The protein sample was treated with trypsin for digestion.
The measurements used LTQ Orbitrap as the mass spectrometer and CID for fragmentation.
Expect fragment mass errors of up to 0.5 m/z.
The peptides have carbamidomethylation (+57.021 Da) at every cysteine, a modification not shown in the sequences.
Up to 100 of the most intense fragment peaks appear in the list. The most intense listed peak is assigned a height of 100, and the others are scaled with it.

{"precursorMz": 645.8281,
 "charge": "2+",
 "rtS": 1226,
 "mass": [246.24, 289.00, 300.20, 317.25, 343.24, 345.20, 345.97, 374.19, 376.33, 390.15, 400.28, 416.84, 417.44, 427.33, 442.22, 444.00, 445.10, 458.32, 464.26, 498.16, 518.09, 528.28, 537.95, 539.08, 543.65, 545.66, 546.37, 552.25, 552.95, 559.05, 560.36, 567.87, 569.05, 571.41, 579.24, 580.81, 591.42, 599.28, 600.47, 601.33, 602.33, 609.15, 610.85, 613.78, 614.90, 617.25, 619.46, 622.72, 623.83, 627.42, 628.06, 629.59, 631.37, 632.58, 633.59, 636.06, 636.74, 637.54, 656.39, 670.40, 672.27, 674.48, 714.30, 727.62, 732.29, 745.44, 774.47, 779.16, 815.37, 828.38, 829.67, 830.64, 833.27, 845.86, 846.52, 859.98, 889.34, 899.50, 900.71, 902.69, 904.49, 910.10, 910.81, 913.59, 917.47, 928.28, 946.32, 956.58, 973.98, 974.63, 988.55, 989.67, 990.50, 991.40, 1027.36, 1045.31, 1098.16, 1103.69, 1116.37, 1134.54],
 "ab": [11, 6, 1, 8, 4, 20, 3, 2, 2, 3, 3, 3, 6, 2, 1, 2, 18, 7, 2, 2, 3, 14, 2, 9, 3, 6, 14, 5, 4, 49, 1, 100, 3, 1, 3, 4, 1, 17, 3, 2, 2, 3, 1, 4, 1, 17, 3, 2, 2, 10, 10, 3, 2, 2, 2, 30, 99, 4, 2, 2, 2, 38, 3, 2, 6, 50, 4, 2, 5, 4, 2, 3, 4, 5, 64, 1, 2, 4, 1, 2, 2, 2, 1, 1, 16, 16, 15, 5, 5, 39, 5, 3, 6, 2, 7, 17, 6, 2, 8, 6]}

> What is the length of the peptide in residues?
13 amino acid residues.

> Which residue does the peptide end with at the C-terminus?
Residue: arginine (R).

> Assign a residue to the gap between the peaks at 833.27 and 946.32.
The peaks are 113.05 apart, matching leucine or isoleucine (L/I) with residue mass 113.08.

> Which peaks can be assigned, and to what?
y2	246.24
y3	345.20
y4	458.32
y6	674.48
y7	745.44
y8	846.52
y9	917.47
y10	974.63
y11	1134.54
y11 2+	567.87
b3	317.25
b4	374.19
b5	445.10
b6	546.37
b7	617.25
b8	732.29
b9	833.27
b10	946.32
b11	1045.31
b12	1116.37
y6-H2O	656.39
y8-H2O	828.38
y9-H2O	899.50
y10-H2O	956.58
b6-H2O	528.28
b7-H2O	599.28
b8-H2O	714.30
b9-H2O	815.37
b10-H2O	928.28
a3	289.00
y5 or y11-H2O 2+	559.05
parent-H2O 2+	636.74
b7-H2O isotope	600.47

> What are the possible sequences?
GVCGATADTIVAR - 99%

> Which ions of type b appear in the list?
b3, b4, b5, b6, b7, b8, b9, b10, b11 and b12.

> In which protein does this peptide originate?
Carbon monoxide dehydrogenase (cooS1_1, A0A1F2PE74, Acetobacterium wieringae), residues 66 to 78 (not unique: other genes encoding it, 1).